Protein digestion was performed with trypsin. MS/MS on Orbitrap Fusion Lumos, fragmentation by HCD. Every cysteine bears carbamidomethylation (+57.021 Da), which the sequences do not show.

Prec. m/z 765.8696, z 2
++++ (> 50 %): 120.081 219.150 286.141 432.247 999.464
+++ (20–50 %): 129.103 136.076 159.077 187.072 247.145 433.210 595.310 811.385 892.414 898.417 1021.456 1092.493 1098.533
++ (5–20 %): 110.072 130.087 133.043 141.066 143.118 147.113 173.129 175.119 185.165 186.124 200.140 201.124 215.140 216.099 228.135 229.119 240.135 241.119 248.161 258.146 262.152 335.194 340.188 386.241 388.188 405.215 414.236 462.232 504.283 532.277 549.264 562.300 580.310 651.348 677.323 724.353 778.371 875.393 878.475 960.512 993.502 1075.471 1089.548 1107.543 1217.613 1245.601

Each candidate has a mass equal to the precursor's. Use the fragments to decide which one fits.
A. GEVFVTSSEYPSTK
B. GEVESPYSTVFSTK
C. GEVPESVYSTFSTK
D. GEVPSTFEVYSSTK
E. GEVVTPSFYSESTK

A, that is, GEVFVTSSEYPSTK.

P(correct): 0.99
Identified fragments: [(120.081, "imm(F)"), (129.103, "y1-H2O"), (130.087, "y1-NH3"), (136.076, "imm(Y)"), (147.113, "y1"), (159.077, "a2"), (173.129, "internal VT-CO"), (187.072, "b2"), (201.124, "internal VT"), (219.150, "internal VF-CO"), (229.119, "internal EV"), (247.145, "internal VF"), (248.161, "y2"), (258.146, "a3"), (286.141, "b3"), (335.194, "y3"), (405.215, "a4"), (414.236, "y4-H2O"), (432.247, "y4"), (433.210, "b4"), (504.283, "a5"), (532.277, "b5"), (595.310, "y5"), (724.353, "y6"), (811.385, "y7"), (898.417, "y8"), (999.464, "y9"), (1098.533, "y10"), (1245.601, "y11")]